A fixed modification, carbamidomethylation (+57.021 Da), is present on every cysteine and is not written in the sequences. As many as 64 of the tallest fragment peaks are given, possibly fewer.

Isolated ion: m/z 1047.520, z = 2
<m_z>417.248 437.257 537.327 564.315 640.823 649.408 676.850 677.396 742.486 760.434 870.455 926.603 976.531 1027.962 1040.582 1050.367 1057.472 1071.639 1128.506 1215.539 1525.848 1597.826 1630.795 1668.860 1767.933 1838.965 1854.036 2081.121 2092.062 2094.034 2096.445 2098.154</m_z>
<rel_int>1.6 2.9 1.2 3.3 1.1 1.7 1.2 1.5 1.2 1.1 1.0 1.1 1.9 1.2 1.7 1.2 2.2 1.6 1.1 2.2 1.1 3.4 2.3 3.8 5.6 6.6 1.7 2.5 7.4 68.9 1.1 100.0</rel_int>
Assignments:
1057.472,y9
1128.506,y10 +A
1215.539,y11 +S
564.315,b5
677.396,b6 +L
760.434,b7-H2O
649.408,a6
2094.034,parent
ID: FGFIVLTTSAGIMDHEEAR
ID confidence: good
Modifications: none | Formula: C93H144N24O29S | Intensity explained: 35% | Organism: Mus musculus | Observed mass: 2093.025 Da

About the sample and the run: The sample analysed here came from Mus musculus. Proximity-biotinylated lysates (1 mg) digested with LysC/trypsin; biotinylated peptides enriched with anti-biotin antibody beads; C18 Stage tips; nanoElute C18 90 min gradient; timsTOF Pro positive mode PASEF. The sample: treatment: proximity-dependent biotinylation of Lima1 interactors; extract: anti-biotin antibody enrichment of biotinylated peptides. Proteins were proteolysed with trypsin. The instrument used was timsTOF Pro. Fragment m/z values are singly charged equivalents where a charge could be assigned, and as recorded otherwise.